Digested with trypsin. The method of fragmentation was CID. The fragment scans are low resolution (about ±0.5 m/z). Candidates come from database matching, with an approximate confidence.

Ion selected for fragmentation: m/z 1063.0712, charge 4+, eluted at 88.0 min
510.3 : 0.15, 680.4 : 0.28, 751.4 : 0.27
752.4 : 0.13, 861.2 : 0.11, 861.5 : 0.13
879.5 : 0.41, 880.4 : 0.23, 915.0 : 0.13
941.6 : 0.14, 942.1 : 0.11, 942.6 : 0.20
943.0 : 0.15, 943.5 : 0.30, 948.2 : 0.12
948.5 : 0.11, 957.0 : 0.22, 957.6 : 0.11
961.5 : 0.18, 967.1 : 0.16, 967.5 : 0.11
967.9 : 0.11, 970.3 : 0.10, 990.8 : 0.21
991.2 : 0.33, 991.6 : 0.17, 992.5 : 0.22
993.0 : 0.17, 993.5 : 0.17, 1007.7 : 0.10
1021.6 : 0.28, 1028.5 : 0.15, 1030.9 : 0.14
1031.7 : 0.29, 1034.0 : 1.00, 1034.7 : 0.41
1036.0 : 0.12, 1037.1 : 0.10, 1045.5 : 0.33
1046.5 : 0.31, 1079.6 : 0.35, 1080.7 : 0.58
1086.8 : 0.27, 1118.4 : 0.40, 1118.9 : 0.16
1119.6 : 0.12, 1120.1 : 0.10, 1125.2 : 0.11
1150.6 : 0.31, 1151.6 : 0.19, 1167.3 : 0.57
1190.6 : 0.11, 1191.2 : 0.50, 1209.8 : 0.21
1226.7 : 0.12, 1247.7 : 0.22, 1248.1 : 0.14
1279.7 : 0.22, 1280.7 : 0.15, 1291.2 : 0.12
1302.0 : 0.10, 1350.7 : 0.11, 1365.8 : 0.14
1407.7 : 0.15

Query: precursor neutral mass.
The calculation (m/z − 1.00728) × 4 returns 4248.256 Da.

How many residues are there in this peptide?
31 residues.

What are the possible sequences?
(tmtpro)-K(tmtpro)VEGQLGC(cam)K(tmtpro)PEVTIEC(cam)TGAEASIQAGIYATR, confident

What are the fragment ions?
mz,ion
510.3,y4
680.4,y6
751.4,y7
879.5,y8
992.5,y9
1079.6,y10
1150.6,y11
1279.7,y12
1350.7,y13
1407.7,y14
957.0,b9^2+
1226.7,b14^2+
1291.2,b15^2+
991.2,b19^3+
1167.3,b24^3+
861.5,y8-H2O or b15^3+
1034.0,y26^3+ or b20^3+
752.4,y7 iso1
880.4,y8 iso1
1151.6,y11 iso1
1280.7,y12 iso1

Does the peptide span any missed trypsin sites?
The enzyme failed to cut after K1, giving a count of 1.

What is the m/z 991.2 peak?
The ion observed at m/z 991.2 is b19^3+. It represents the first 19 residues (KVEGQLGCKPEVTIECTGA), charge 3+.

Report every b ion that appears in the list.
b9, b14, b15, b19 and b24.